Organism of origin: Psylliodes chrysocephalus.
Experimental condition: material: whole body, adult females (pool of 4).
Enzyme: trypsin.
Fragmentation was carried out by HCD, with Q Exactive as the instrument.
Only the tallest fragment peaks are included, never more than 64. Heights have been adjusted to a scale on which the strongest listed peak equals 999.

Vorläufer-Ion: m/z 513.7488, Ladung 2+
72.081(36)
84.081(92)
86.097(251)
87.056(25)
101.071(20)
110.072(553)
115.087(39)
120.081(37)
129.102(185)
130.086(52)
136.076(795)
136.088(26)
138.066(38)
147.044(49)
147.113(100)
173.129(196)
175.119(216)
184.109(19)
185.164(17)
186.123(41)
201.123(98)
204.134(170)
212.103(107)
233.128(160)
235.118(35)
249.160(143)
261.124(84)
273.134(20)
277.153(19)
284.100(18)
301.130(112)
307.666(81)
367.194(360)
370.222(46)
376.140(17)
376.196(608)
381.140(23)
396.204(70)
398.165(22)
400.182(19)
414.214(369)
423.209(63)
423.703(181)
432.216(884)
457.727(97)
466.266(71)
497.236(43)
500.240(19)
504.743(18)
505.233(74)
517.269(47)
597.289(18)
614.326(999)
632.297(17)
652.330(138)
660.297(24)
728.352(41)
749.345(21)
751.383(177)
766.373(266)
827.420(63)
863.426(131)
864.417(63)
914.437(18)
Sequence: YPNGEVYGK
Confidence: 99%
Modifications: none
Chemical formula: C47H67N11O15
Calculated monoisotopic mass: 1025.4818 Da
Precursor error: +1.2 ppm
Explained intensity: 47%
Bonds covered: 7 of 8
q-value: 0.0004
Protein match: Cuticular protein (PSYICH_LOCUS275, A0A9P0CGM0)
Location: 90-98
Taxon: Psylliodes chrysocephalus
Neutral mass: 1025.483 Da
Fragment assignments: 72.08: V immonium, 84.08: K-NH3 immonium, 87.06: N immonium, 129.10: y1-H2O, 130.09: y1-NH3, 136.08: Y immonium, 147.11: y1, 184.11: internal PN-CO, 186.12: y2-H2O, 204.13: y2, 212.10: internal PN, 233.13: a2, 261.12: b2, 367.19: y3, 398.17: internal PNGE, 400.18: internal NGEV, 423.21: y8-H2O++, 423.70: y8-NH3++, 432.22: y8++, 466.27: y4, 497.24: internal PNGEV, 504.74: prec-H2O++, 505.23: prec-NH3++, 652.33: y6, 660.30: b6, 749.35: y7-NH3, 766.37: y7, 863.43: y8